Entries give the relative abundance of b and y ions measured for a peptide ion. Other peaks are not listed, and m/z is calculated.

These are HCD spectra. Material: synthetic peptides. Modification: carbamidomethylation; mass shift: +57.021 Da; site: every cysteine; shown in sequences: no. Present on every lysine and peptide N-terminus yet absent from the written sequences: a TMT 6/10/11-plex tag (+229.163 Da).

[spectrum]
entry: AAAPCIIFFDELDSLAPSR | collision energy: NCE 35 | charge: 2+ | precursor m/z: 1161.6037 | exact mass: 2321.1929
mz	Abundance	Ion
175.119	6	y1
262.151	1	y2
301.207	37	b1
359.204	15	y3
372.244	76	b2
430.241	8	y4
443.282	100	b3
540.334	2	b4
543.325	4	y5
630.357	74	y6
700.365	16	b5
745.384	5	y7
813.449	22	b6
858.468	11	y8
926.533	19	b7
940.467	1	y16++
987.511	33	y9
1073.602	10	b8
1102.537	8	y10
1220.670	4	b9
1249.606	9	y11
1335.697	7	b10
1396.674	22	y12
1464.740	3	b11
1509.758	14	y13
1577.823	2	b12
1622.842	5	y14
1692.850	8	b13
1779.882	1	b14
1782.873	3	y15
1879.926	32	y16
1892.967	1	b15
1950.963	5	y17
1964.004	2	b16

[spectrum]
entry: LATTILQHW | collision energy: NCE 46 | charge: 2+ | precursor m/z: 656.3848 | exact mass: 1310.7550
mz	Abundance	Ion
205.097	3	y1
342.156	16	y2
343.254	32	b1
414.291	31	b2
515.339	41	b3
554.340	6	b8++
616.387	100	b4
729.471	43	b5
842.555	14	b6
970.613	1	b7

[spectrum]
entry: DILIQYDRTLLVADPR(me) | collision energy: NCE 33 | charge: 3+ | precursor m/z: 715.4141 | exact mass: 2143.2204
mz	Abundance	Ion
189.135	6	y1
286.187	100	y2
345.197	100	b1
458.281	67	b2
527.822	7	y9++
571.365	94	b3
684.449	71	b4
730.919	1	b10++
787.461	2	b11++
797.488	2	y7
812.508	38	b5
836.995	3	b12++
872.514	2	b13++
900.523	9	y15++
930.027	74	b14++
975.571	9	b6
1090.598	51	b7

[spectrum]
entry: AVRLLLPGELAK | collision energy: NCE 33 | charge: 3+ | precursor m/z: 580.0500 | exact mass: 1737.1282
mz	Abundance	Ion
224.160	2	y2++
278.692	13	b3++
280.702	3	y3++
301.207	3	b1
335.234	5	b4++
376.276	43	y1
391.776	25	b5++
400.276	3	b2
422.260	87	y6++
447.313	69	y2
448.318	83	b6++
478.803	9	y7++
496.845	17	b7++
525.355	13	b8++
556.377	6	b3
560.397	50	y3
589.877	100	b9++
646.419	37	b10++
669.937	2	y10++
681.937	22	b11++
689.440	11	y4
719.471	6	y11++
746.461	29	y5
782.545	9	b5
843.514	77	y6
895.629	26	b6
956.598	6	y7
1178.746	6	b9

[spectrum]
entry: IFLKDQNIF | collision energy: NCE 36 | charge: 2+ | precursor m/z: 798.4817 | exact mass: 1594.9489
mz	Abundance	Ion
343.254	29	b1
480.836	8	b4++
490.323	20	b2
538.349	74	b5++
602.379	25	b6++
603.407	13	b3
659.400	100	b7++
715.942	23	b8++
960.665	1	b4
993.557	11	y6
1075.692	5	b5
1106.641	9	y7
1203.750	2	b6
1253.709	20	y8
1317.793	2	b7

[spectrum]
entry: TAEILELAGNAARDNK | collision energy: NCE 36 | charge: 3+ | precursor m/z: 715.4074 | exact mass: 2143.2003
mz	Abundance	Ion
331.218	53	b1
376.276	54	y1
381.227	4	y4++
402.255	25	b2
416.746	6	y5++
452.264	7	y6++
490.319	76	y2
509.286	8	y7++
531.298	97	b3
537.796	8	y8++
573.315	20	y9++
605.346	37	y3
629.857	83	y10++
644.382	87	b4
694.378	30	y11++
750.920	44	y12++
757.466	52	b5
770.438	14	b13++
807.462	40	y13++
827.952	41	b14++
832.484	6	y5
871.984	24	y14++
884.973	7	b15++
886.508	100	b6
907.502	40	y15++
999.592	20	b7
1070.630	5	b8
1074.585	10	y8
1145.622	15	y9
1258.707	6	y10

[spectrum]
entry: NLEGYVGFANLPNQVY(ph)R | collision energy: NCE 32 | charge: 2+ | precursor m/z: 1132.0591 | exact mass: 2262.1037
mz	Abundance	Ion
175.119	34	y1
344.213	65	b1
418.149	23	y2
457.297	49	b2
517.217	13	y3
586.340	76	b3
643.361	32	b4
645.276	7	y4
759.319	6	y5
806.425	72	b5
856.371	100	y6
905.493	68	b6
962.514	31	b7
969.455	19	y7
1109.583	37	b8
1154.535	19	y9
1180.620	20	b9
1294.663	40	b10
1301.604	13	y10
1358.625	50	y11
1407.747	56	b11
1457.694	24	y12
1620.757	7	y13
1677.778	24	y14
1806.821	7	y15
1919.905	7	y16

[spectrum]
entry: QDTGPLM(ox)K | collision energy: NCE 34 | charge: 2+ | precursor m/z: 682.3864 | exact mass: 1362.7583
mz	Abundance	Ion
358.229	44	b1
376.276	30	y1
446.262	7	y6++
473.256	100	b2
523.311	6	y2
574.303	26	b3
631.325	26	b4
728.378	4	b5
733.448	6	y4
790.469	11	y5
841.462	15	b6
891.517	17	y6
988.497	4	b7
1006.544	11	y7

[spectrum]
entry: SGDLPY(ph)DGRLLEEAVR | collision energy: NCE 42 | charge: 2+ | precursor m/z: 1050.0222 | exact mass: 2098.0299
mz	Abundance	Ion
175.119	32	y1
274.187	4	y2
317.202	9	b1
345.224	15	y3
374.224	5	b2
474.267	13	y4
489.251	100	b3
521.804	9	y9++
602.335	18	b4
603.310	6	y5
635.787	2	b9++
699.387	4	b5
716.394	6	y6
749.359	3	y12++
805.901	4	y13++
829.478	7	y7
942.417	1	b6
1042.600	10	y9
1057.444	4	b7

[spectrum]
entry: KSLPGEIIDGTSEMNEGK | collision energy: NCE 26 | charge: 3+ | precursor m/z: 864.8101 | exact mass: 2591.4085
mz	Abundance	Ion
433.297	40	y2
535.834	40	b6++
592.376	60	b7++
648.918	80	b8++
676.383	40	y4
706.432	100	b9++
734.942	20	b10++
785.466	40	b11++
807.423	40	y5
893.504	40	b13++
1181.567	20	y9